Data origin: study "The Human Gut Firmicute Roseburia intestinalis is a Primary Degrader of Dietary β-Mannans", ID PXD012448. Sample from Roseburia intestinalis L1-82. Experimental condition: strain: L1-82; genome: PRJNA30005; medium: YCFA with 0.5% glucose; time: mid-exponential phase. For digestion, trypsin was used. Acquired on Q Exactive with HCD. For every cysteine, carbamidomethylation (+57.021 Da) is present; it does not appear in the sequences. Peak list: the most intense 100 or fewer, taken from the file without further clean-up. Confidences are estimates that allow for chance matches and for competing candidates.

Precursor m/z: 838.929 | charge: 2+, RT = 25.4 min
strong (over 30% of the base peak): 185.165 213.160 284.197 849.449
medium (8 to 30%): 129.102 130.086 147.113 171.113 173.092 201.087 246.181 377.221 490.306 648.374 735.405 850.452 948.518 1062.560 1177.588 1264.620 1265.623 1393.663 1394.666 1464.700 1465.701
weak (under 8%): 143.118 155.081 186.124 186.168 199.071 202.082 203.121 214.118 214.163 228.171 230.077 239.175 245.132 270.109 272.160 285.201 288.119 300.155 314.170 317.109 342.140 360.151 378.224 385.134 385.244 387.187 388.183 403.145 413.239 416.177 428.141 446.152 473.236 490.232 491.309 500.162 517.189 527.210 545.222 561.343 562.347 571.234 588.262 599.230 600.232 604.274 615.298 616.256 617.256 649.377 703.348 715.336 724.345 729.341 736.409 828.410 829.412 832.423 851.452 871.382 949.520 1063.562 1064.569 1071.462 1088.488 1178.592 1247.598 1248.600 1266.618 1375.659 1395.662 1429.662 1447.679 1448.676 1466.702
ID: IVAESDNVNSSAIMVK
Assignment confidence: 0.99
Chemical formula: C70H121N19O26S; Backbone bonds with an ion: 14 of 15; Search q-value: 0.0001; Source protein: ABC transporter, substrate-binding protein, family 3 (RIL182_00217, C7GCP2); Position in protein: 231-246; Organism: Roseburia intestinalis; Neutral mass: 1675.843 Da
Explained peaks: 185.17 is a2; 213.16 is b2; 849.45 is y8; 284.20 is b3; 377.22 is y3; 1464.70 is y14; 1264.62 is y12; 201.09 is int(AE); 1465.70 is y14 M+1; 147.11 is y1; 850.45 is y8 M+1; 1265.62 is y12 M+1; 246.18 is y2; 948.52 is y9; 735.41 is y7; 1393.66 is y13; 1062.56 is y10; 1177.59 is y11; 173.09 is int(AE-CO); 490.31 is y4; 648.37 is y6; 129.10 is y1-H2O; 171.11 is int(VA); 1394.67 is y13 M+1; 130.09 is y1-NH3; 214.16 is b2 M+1; 561.34 is y5; 186.17 is a2 M+1; 288.12 is int(AES); 1063.56 is y10 M+1; 1466.70 is y14 M+2; 1178.59 is y11 M+1; 300.16 is int(VAE); 317.11 is int(SDN); 413.24 is b4; 949.52 is y9 M+1; 736.41 is y7 M+1; 360.15 is int(NSSA); 143.12 is int(VA-CO); 832.42 is y8-NH3; 416.18 is int(SDNV); 403.15 is int(AESD); 285.20 is b3 M+1; 385.24 is a4; 1447.68 is y14-NH3; 1375.66 is y13-H2O; 378.22 is y3 M+1; 1266.62 is y12 M+2; 1247.60 is y12-NH3; 388.18 is int(VNSS); 270.11 is int(AES-H2O); 245.13 is int(IM); 649.38 is y6 M+1; 828.41 is b8; 186.12 is int(NV-CO); 230.08 is int(DN); 729.34 is b7; 851.45 is y8 M+2; 272.16 is int(SAI); 214.12 is int(NV); 491.31 is y4 M+1; 615.30 is b6; 446.15 is int(ESDN); 202.08 is int(NS); 228.17 is y2-H2O; 1448.68 is y14-NH3 M+1; 724.35 is y14-NH3++; 829.41 is b8 M+1; 562.35 is y5 M+1; 387.19 is int(VAES); 1248.60 is y12-NH3 M+1; 1064.57 is y10 M+2; 1395.66 is y13 M+2